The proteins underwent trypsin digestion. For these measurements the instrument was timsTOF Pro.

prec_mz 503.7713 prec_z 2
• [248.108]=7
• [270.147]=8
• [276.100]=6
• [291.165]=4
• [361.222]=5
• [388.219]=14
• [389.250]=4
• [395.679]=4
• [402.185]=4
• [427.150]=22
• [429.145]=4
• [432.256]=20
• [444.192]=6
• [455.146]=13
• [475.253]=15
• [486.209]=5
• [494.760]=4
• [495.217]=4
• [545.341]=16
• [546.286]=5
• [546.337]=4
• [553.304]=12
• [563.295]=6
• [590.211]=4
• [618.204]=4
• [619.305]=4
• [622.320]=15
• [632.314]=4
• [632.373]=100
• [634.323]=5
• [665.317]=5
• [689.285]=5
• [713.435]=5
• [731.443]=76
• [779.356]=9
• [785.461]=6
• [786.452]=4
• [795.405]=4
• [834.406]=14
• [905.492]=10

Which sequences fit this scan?
TC(pam)VSLAVSR (confidence 99%)

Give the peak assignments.
a2 at 248.11; b2 at 276.10; y3 at 361.22; y4 at 432.26; b4-H2O at 444.19; precursor-H2O(2+) at 494.76; y5 at 545.34; y6 at 632.37; y7-H2O at 713.44; y7 at 731.44; y8 at 905.49

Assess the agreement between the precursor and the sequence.
Against the calculated m/z of 503.7711, the error is +0.3 ppm.